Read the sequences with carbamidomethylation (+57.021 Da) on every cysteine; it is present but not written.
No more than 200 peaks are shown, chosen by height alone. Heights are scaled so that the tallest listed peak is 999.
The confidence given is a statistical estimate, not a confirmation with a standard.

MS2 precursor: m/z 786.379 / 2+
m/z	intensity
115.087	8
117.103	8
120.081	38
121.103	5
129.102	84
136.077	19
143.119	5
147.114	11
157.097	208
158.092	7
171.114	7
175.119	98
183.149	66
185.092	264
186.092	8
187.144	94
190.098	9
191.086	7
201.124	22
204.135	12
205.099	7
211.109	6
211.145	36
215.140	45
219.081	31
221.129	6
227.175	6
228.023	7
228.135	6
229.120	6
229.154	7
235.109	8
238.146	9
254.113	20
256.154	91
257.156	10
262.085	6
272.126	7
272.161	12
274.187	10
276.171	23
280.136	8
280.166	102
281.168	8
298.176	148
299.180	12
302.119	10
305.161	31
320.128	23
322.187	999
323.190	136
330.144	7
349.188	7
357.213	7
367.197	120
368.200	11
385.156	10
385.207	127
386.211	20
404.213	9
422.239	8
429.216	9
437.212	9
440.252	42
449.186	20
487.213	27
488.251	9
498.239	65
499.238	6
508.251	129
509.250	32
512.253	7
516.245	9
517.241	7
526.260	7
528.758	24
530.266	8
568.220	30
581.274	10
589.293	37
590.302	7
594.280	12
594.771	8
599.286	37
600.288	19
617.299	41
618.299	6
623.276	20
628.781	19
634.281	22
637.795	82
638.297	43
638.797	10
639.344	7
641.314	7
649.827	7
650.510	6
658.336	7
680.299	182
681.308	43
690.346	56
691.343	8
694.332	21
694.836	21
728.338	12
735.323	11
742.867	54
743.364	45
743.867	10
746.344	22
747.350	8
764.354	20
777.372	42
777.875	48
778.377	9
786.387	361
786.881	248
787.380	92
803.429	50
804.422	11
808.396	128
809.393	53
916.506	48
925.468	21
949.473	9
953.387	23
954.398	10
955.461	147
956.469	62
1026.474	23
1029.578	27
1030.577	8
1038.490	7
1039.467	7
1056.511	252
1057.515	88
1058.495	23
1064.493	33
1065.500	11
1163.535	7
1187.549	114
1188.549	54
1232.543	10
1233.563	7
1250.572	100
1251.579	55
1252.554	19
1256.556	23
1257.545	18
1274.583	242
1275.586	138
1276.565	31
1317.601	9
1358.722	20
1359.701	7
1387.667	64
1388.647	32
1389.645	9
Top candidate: SPISMTFKGDADFR
Probability: 0.99
PTMs: none
Formula: C69H106N18O22S
Calculated mass: 1570.7450 Da
Bonds covered: 13 of 13
Observed mass: 1570.743 Da
Order not fixed by the main ion series: none
Explained peaks: 120.081 = immonium F, 157.097 = a2, 158.092 = y1-NH3, 175.119 = y1, 183.149 = PI-CO internal, 185.092 = b2, 191.086 = SM-CO internal, 201.124 = IS internal, 211.145 = PI internal, 219.081 = SM internal, 276.171 = FK internal, 280.166 = b3-H2O, 281.168 = b3-H2O M+1, 298.176 = b3, 299.180 = b3 M+1, 302.119 = SMT-H2O internal, 305.161 = y2-NH3, 320.128 = SMT internal, 322.187 = y2, 323.190 = y2 M+1, 357.213 = a4, 367.197 = b4-H2O, 368.200 = b4-H2O M+1, 385.207 = b4, 386.211 = b4 M+1, 429.216 = PISM internal, 437.212 = y3, 488.251 = a5, 498.239 = b5-H2O, 499.238 = b5-H2O M+1, 508.251 = y4, 516.245 = b5, 528.758 = y9²⁺, 530.266 = PISMT internal, 594.280 = y10²⁺, 599.286 = b6-H2O, 600.288 = b6-H2O M+1, 617.299 = b6, 618.299 = b6 M+1, 623.276 = y5, 637.795 = y11²⁺, 638.297 = y11²⁺ M+1, 638.797 = y11²⁺ M+2, 680.299 = y6, 681.308 = y6 M+1, 694.332 = y12²⁺, 694.836 = y12²⁺ M+1, 742.867 = y13²⁺, 743.364 = y13²⁺ M+1, 743.867 = y13²⁺ M+2, 777.372 = prec-H2O²⁺, 777.875 = prec-NH3²⁺, 778.377 = prec-NH3²⁺ M+1, 808.396 = y7, 809.393 = y7 M+1, 949.473 = b9, 955.461 = y8, 956.469 = y8 M+1, 1038.490 = y9-H2O, 1056.511 = y9, 1057.515 = y9 M+1, 1187.549 = y10, 1188.549 = y10 M+1, 1250.572 = b12, 1251.579 = b12 M+1, 1274.583 = y11, 1275.586 = y11 M+1, 1387.667 = y12
Probably co-isolated: TLGSGQLLITGQAEGK (2+, m/z 786.93): 147.114 = y1, 204.135 = y2, 215.140 = b2, 272.161 = b3, 404.213 = y4, 589.293 = y6, 690.346 = y7, 803.429 = y8, 916.506 = y9, 1358.722 = y14

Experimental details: Origin (species): Myxococcus xanthus DK 1622. Experimental condition: strain: DK1622 derivative. Proteins were subjected to digestion with trypsin. Tandem mass spectra were obtained on Q Exactive.